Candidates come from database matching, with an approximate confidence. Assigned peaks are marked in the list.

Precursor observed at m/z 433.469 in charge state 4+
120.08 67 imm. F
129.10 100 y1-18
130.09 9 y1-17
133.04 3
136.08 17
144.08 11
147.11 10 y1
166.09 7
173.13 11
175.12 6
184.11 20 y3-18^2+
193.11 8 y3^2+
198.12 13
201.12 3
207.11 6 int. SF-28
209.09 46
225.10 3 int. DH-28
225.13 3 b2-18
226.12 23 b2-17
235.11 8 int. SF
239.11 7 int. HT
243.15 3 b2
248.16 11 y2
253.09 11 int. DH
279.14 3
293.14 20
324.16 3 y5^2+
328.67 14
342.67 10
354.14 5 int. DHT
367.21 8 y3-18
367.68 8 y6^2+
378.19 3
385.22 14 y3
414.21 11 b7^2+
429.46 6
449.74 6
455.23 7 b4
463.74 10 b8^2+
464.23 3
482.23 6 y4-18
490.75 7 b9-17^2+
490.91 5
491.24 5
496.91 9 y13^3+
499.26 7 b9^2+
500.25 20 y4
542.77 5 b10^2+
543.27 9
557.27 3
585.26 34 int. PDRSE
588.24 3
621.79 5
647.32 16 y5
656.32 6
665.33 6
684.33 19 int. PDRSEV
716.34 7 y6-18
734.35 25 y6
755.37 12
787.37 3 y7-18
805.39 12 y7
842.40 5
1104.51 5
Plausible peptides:
1. NKPDRSEVASFDHTK (near certain, 99%)
Modified residues: none
Measured neutral mass: 1729.847 Da
Order not shown by the fragments: N1-K2, P3-D4, R5-E7

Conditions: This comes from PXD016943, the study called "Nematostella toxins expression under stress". Sample: Nematostella vectensis. Recorded for this sample: material: whole polyps (3 females pooled); strain: North Carolina population; treatment: control (20 °C, normal conditions). Proteins were cut into peptides with trypsin. Spectra were recorded on Q Exactive using HCD fragmentation.